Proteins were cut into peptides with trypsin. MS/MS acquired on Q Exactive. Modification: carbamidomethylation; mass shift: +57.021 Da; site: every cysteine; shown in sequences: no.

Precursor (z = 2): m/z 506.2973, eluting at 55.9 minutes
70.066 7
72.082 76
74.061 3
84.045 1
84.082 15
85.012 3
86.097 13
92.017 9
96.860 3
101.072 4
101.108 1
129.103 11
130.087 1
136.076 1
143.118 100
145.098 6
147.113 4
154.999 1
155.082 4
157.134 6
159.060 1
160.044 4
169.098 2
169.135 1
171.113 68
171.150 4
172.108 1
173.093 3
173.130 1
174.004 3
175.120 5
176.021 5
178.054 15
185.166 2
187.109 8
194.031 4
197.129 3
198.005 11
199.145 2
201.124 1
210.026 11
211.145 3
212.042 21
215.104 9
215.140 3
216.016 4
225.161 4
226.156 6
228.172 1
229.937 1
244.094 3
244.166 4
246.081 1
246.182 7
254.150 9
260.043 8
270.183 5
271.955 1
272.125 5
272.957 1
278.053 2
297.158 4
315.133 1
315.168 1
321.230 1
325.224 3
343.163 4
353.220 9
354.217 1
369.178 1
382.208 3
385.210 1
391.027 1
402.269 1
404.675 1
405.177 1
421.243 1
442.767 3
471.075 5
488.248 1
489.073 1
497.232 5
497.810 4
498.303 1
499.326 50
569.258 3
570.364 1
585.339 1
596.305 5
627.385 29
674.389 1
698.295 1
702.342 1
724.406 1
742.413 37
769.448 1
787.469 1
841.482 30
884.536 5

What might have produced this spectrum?
AVVDGAPGVVK [99%]

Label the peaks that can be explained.
imm(P) 70.066, imm(V) 72.082, imm(K-NH3) 84.082, imm(K) 101.108, y1-H2O 129.103, y1-NH3 130.087, a2 143.118, y1 147.113, internal-PG 155.082, internal-AP 169.098, b2 171.113, internal-VV-CO 171.150, internal-VD-CO 187.109, internal-VV 199.145, internal-VD 215.104, y2-H2O 228.172, internal-DGA 244.094, y2 246.182, internal-PGV 254.150, b3 270.183, internal-VDG 272.125, internal-VDGA 343.163, internal-PGVV 353.220, b4 385.210, y4 402.269, y9++ 421.243, y5 499.326, y6 570.364, y7 627.385, y8-H2O 724.406, y8 742.413, y9 841.482